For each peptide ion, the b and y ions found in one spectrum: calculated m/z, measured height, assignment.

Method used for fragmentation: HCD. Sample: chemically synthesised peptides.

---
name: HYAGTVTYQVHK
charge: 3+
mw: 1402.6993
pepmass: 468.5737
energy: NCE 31
mz_array: [1120.542, 1032.547, 1021.474, 893.415, 874.478, 775.410, 730.352, 674.362, 629.304, 552.296, 530.236, 516.777, 511.299, 447.211, 437.743, 429.188, 388.208, 383.240, 372.167, 365.680, 337.685, 301.130, 284.172, 265.622, 256.153, 147.113]
intensity_array: [2, 2, 3, 3, 9, 88, 14, 79, 61, 2, 100, 1, 36, 1, 2, 27, 23, 35, 14, 17, 18, 67, 77, 3, 2, 17]
annotation: ["b10+", "y9+", "b9+", "b8+", "y7+", "y6+", "b7+", "y5+", "b6+", "y10++", "b5+", "y9++", "y4+", "b8++", "y7++", "b4+", "y6++", "y3+", "b3+", "b7++", "y5++", "b2+", "y2+", "b5++", "y4++", "y1+"]

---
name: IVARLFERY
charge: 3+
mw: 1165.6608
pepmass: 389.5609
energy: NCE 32
mz_array: [727.377, 614.293, 527.296, 477.761, 467.225, 442.243, 338.182, 213.160, 182.081]
intensity_array: [11, 7, 100, 62, 2, 2, 6, 2, 3]
annotation: ["y5+", "y4+", "y8++", "y7++", "y3+", "y6++", "y2+", "b2+", "y1+"]

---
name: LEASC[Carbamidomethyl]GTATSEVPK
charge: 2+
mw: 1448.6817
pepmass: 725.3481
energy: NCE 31
mz_array: [1336.605, 1207.562, 1206.531, 1136.525, 1049.493, 889.463, 832.441, 731.393, 660.356, 604.285, 568.766, 561.234, 559.309, 525.250, 472.277, 401.203, 343.234, 314.171, 244.166, 243.134, 147.113]
intensity_array: [4, 48, 2, 39, 37, 58, 14, 25, 19, 4, 4, 2, 13, 11, 4, 7, 13, 28, 86, 100, 8]
annotation: ["y13+", "y12+", "b12+", "y11+", "y10+", "y9+", "y8+", "y7+", "y6+", "y12++", "y11++", "b5+", "y5+", "y10++", "y4+", "b4+", "y3+", "b3+", "y2+", "b2+", "y1+"]

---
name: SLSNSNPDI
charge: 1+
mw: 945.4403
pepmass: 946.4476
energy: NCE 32
mz_array: [815.353, 700.326, 603.273, 545.257, 489.230, 458.225, 402.198, 344.182, 288.155, 247.129, 201.123]
intensity_array: [1, 3, 7, 1, 20, 15, 11, 100, 10, 8, 24]
annotation: ["b8+", "b7+", "b6+", "y5+", "b5+", "y4+", "b4+", "y3+", "b3+", "y2+", "b2+"]

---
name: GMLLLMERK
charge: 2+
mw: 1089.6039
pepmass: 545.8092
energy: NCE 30
mz_array: [944.506, 902.549, 789.465, 676.381, 659.362, 563.297, 528.321, 517.298, 451.778, 432.257, 415.237, 395.236, 338.694, 303.214, 302.153, 189.069, 147.113]
intensity_array: [2, 28, 64, 100, 3, 55, 4, 4, 30, 9, 18, 19, 5, 10, 66, 39, 3]
annotation: ["b8+", "y7+", "y6+", "y5+", "b6+", "y4+", "b5+", "y8++", "y7++", "y3+", "b4+", "y6++", "y5++", "y2+", "b3+", "b2+", "y1+"]

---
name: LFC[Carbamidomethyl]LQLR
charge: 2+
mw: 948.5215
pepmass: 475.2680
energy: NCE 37
mz_array: [836.445, 689.376, 529.346, 421.190, 416.262, 345.192, 288.203, 261.160, 175.119]
intensity_array: [29, 100, 43, 5, 23, 1, 12, 9, 38]
annotation: ["y6+", "y5+", "y4+", "b3+", "y3+", "y5++", "y2+", "b2+", "y1+"]

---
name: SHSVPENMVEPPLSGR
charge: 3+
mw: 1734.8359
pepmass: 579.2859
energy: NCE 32
mz_array: [1110.488, 985.514, 981.446, 882.377, 854.473, 755.405, 751.337, 637.294, 626.362, 529.309, 491.227, 441.692, 432.257, 411.199, 376.172, 319.172, 313.685, 312.130, 265.158, 232.140, 225.098, 175.119]
intensity_array: [4, 2, 3, 30, 12, 39, 40, 6, 100, 26, 1, 9, 4, 17, 8, 5, 46, 4, 13, 2, 7, 3]
annotation: ["b10+", "y9+", "b9+", "b8+", "y8+", "y7+", "b7+", "b6+", "y6+", "y5+", "b9++", "b8++", "y4+", "b4+", "b7++", "y3+", "y6++", "b3+", "y5++", "y2+", "b2+", "y1+"]

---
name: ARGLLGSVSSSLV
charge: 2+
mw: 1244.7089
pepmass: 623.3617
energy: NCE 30
mz_array: [1128.637, 1015.553, 928.521, 841.489, 754.457, 655.389, 568.357, 564.822, 511.335, 508.280, 421.248, 398.251, 377.732, 328.198, 318.202, 231.170, 118.086]
intensity_array: [24, 100, 27, 35, 75, 37, 7, 6, 25, 11, 75, 12, 34, 6, 7, 53, 25]
annotation: ["b12+", "b11+", "b10+", "b9+", "b8+", "b7+", "b6+", "b12++", "b5+", "b11++", "b9++", "b4+", "b8++", "b7++", "y3+", "y2+", "y1+"]

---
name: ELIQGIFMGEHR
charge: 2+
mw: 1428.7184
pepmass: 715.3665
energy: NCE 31
mz_array: [1187.599, 1074.515, 946.456, 889.435, 801.451, 776.351, 654.382, 650.845, 629.282, 594.303, 541.298, 537.761, 498.242, 484.277, 473.732, 441.220, 388.679, 356.218, 312.178, 243.134, 175.119]
intensity_array: [14, 60, 100, 19, 1, 78, 3, 2, 26, 15, 9, 12, 25, 3, 4, 4, 2, 12, 21, 68, 15]
annotation: ["y10+", "y9+", "y8+", "y7+", "b7+", "y6+", "b6+", "y11++", "y5+", "y10++", "b5+", "y9++", "y4+", "b4+", "y8++", "y3+", "y6++", "b3+", "y2+", "b2+", "y1+"]

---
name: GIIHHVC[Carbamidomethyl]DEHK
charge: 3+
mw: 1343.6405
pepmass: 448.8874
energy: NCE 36
mz_array: [1061.458, 932.441, 924.399, 787.340, 688.272, 657.383, 587.775, 558.315, 531.233, 528.241, 462.703, 421.256, 413.214, 284.172, 171.113, 147.113]
intensity_array: [3, 3, 100, 65, 80, 5, 4, 15, 43, 14, 52, 15, 25, 65, 29, 38]
annotation: ["y8+", "b8+", "y7+", "y6+", "y5+", "b6+", "y9++", "b5+", "y8++", "y4+", "y7++", "b4+", "y3+", "y2+", "b2+", "y1+"]

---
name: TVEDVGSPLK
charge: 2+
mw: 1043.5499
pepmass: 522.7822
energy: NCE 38
mz_array: [943.509, 844.441, 715.398, 600.372, 501.303, 445.193, 444.282, 357.250, 330.166, 260.197, 201.123, 147.113]
intensity_array: [4, 70, 30, 37, 31, 3, 19, 100, 2, 12, 51, 23]
annotation: ["y9+", "y8+", "y7+", "y6+", "y5+", "b4+", "y4+", "y3+", "b3+", "y2+", "b2+", "y1+"]

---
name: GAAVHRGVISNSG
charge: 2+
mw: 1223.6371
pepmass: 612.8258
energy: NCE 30
mz_array: [1062.580, 926.480, 861.505, 789.421, 748.421, 592.331, 575.310, 548.797, 531.794, 477.230, 474.772, 463.744, 436.230, 431.256, 374.714, 364.146, 299.171, 277.114, 200.103, 163.071, 129.066]
intensity_array: [35, 80, 100, 38, 62, 19, 81, 22, 68, 21, 31, 32, 25, 70, 33, 19, 20, 19, 59, 32, 17]
annotation: ["b11+", "y9+", "b9+", "y8+", "b8+", "b6+", "b12++", "y11++", "b11++", "y5+", "b10++", "y9++", "b5+", "b9++", "b8++", "y4+", "b4+", "y3+", "b3+", "y2+", "b2+"]

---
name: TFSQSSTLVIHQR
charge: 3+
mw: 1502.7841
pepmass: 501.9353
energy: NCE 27
mz_array: [1040.585, 953.553, 866.521, 765.473, 701.875, 665.344, 652.389, 628.341, 584.825, 553.320, 520.796, 440.236, 336.155, 326.698, 303.178, 277.164, 249.123, 175.119]
intensity_array: [15, 7, 5, 7, 5, 4, 13, 100, 7, 19, 14, 14, 1, 2, 6, 4, 19, 4]
annotation: ["y9+", "y8+", "y7+", "y6+", "y12++", "b12++", "y5+", "y11++", "y10++", "y4+", "y9++", "y3+", "b3+", "y5++", "y2+", "y4++", "b2+", "y1+"]